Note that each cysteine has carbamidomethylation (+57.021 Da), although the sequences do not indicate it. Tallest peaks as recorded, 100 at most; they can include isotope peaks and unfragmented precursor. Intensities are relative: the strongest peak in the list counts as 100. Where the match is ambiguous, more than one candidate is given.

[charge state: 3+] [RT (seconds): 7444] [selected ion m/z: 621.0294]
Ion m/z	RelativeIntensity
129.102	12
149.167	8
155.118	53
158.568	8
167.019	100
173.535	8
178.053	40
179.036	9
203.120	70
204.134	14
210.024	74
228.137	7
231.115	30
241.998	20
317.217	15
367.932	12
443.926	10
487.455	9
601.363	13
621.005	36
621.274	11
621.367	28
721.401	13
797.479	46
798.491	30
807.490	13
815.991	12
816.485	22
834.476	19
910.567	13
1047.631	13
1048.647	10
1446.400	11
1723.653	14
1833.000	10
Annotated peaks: 203.120 a2; 797.479 y9; 231.115 b2; 317.217 y3; 204.134 y2; 1047.631 y11; 601.363 y7; 910.567 y10; 129.102 y1-H2O
Possible identities:
1. VMATGQLLHIPVGAGVLGK (confidence 90%)
Mods: none
Mass error: +0.5 ppm
Share of listed intensity explained: 28%
Backbone bonds with an ion: 7 of 18
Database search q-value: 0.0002
Observed mass: 1860.066 Da
Residues whose order the peaks leave open: V1-M2, A3-L8, P11-V12, G13-V16, G18-K19

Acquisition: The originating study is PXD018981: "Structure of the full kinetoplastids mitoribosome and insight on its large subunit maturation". Organisms in this study: Leishmania tarentolae and Trypanosoma cruzi cruzi. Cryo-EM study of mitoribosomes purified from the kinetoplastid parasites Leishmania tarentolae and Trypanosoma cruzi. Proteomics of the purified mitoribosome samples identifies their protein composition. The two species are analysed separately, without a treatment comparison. The protease here was trypsin. MS/MS acquired on Q Exactive.